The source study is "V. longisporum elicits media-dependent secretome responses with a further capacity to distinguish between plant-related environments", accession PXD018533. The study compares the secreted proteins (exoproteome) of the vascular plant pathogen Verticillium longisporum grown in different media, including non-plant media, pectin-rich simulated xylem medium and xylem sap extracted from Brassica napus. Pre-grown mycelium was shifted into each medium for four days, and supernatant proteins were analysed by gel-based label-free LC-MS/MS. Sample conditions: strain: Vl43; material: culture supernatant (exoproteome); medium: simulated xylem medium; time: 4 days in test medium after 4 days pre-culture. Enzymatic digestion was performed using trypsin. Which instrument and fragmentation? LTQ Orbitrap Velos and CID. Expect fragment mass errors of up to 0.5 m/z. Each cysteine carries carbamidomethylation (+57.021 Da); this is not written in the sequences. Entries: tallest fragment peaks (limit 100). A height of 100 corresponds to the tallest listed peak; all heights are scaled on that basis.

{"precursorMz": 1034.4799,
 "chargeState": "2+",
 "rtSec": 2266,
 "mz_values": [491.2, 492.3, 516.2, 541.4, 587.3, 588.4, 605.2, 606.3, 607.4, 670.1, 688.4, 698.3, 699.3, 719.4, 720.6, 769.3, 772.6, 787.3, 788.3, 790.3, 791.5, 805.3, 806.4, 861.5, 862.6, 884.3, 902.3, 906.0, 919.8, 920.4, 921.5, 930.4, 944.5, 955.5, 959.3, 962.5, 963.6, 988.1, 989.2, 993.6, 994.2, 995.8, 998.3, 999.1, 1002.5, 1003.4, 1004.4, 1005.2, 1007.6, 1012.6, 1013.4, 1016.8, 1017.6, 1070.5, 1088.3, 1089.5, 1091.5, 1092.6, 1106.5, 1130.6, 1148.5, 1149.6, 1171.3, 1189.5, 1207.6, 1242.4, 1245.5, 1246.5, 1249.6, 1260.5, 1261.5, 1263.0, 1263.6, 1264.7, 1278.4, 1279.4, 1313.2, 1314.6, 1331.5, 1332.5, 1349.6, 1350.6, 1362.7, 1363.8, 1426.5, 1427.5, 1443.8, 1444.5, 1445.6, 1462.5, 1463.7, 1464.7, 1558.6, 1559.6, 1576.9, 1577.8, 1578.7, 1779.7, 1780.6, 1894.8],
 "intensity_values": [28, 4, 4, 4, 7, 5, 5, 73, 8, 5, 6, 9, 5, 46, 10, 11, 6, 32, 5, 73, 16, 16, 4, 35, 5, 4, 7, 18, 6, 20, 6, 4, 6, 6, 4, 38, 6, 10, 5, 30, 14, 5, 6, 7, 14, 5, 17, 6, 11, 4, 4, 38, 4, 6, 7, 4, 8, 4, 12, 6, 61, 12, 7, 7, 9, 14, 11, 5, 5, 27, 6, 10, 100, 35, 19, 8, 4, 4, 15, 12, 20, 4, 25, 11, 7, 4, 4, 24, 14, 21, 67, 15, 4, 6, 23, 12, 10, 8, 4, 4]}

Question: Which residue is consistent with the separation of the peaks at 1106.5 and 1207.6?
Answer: A residue mass of 101.0, that of threonine (T), matches the observed gap of 101.1.

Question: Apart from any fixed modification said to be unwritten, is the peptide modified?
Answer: Yes, as follows: oxidation on M5.

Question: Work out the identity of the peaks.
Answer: [(491.2, "y4"), (606.3, "y5 +D"), (719.4, "y6 +L"), (790.3, "y7 +A"), (861.5, "y8 +A"), (962.5, "y9 +T"), (1091.5, "y10 +E"), (1148.5, "y11 +G"), (1263.6, "y12 +D"), (1362.7, "y13 +V"), (1463.7, "y14 +T"), (1576.9, "y15 +I"), (906.0, "y17^2+ +SM[Oxidation]"), (955.5, "y18^2+ +V"), (999.1, "y19^2+ +S"), (605.2, "b6"), (805.3, "b8 +TV"), (920.4, "b9 +D"), (1106.5, "b11 +GE"), (1207.6, "b12 +T"), (1278.4, "b13 +A"), (1349.6, "b14 +A"), (1462.5, "b15 +L"), (1779.7, "b18 +DSD"), (944.5, "y9-18"), (1130.6, "y11-18"), (1245.5, "y12-18"), (587.3, "b6-18"), (688.4, "b7-18"), (787.3, "b8-18"), (902.3, "b9-18"), (1189.5, "b12-18"), (1260.5, "b13-18"), (607.4, "y5 isotope"), (720.6, "y6 isotope"), (788.3, "b8-18 isotope"), (791.5, "y7 isotope"), (806.4, "b8 isotope"), (921.5, "b9 isotope"), (963.6, "y9 isotope"), (1092.6, "y10 isotope"), (1149.6, "y11 isotope"), (1261.5, "b13-18 isotope"), (1264.7, "y12 isotope"), (1279.4, "b13 isotope"), (1350.6, "b14 isotope"), (1363.8, "y13 isotope"), (1464.7, "y14 isotope"), (1780.6, "b18 isotope")]

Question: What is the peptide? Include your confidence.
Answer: {"ASVSM[Oxidation]ITVDGETAALDSDNR": 0.99}

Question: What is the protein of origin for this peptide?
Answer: Rhamnogalacturonase A/B/Epimerase-like pectate lyase domain-containing protein (BN1708_007147, A0A0G4MRA7), residues 764 to 783 (not unique: other genes encoding it, 5).

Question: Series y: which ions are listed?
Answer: y4, y5, y6, y7, y8, y9, y10, y11, y12, y13, y14, y15, y17, y18 and y19.